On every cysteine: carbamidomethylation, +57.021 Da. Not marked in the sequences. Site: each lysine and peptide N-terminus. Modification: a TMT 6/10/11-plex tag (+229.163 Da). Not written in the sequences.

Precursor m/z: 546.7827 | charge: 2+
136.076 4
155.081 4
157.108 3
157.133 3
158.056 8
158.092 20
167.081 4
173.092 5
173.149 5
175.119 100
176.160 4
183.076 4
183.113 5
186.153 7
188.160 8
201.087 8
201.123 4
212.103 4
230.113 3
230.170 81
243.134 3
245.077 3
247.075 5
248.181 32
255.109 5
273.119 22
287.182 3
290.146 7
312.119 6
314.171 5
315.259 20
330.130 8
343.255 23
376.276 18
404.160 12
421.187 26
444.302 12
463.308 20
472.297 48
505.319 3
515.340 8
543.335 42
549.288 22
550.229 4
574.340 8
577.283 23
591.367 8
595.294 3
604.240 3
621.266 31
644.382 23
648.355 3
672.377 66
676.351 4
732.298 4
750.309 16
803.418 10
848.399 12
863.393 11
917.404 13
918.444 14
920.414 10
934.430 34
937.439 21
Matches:
1) LEAEMDR: 0.99
Calculated mass: 1091.5484 Da | Explained intensity: 66% | Cleavages seen: 6 of 6 | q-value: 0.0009 | From protein: 1-phosphatidylinositol 4,5-bisphosphate phosphodiesterase beta-4 (Plcb4, Q9QW07) | Organism: Rattus norvegicus
Assignments: 157.108 -> y1-H2O+, 158.092 -> y1-NH3+, 173.092 -> EA-CO internal, 175.119 -> y1+, 183.076 -> EA-H2O internal, 201.087 -> EA internal, 230.170 -> intact tag, 247.075 -> MD internal, 273.119 -> y2-NH3+, 290.146 -> y2+, 312.119 -> EAE-H2O internal, 315.259 -> a1+, 330.130 -> EAE internal, 343.255 -> b1+, 404.160 -> y3-NH3+, 421.187 -> y3+, 444.302 -> a2+, 472.297 -> b2+, 515.340 -> a3+, 543.335 -> b3+, 550.229 -> y4+, 604.240 -> y5-NH3+, 621.266 -> y5+, 644.382 -> a4+, 672.377 -> b4+, 732.298 -> y6-H2O+, 750.309 -> y6+, 803.418 -> b5+, 918.444 -> b6+

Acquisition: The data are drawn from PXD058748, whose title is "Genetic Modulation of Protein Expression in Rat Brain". Organism: Rattus norvegicus. Experimental condition: material: whole brain. The peptides result from digestion with trypsin. The measurements used Orbitrap Fusion as the mass spectrometer and HCD for fragmentation.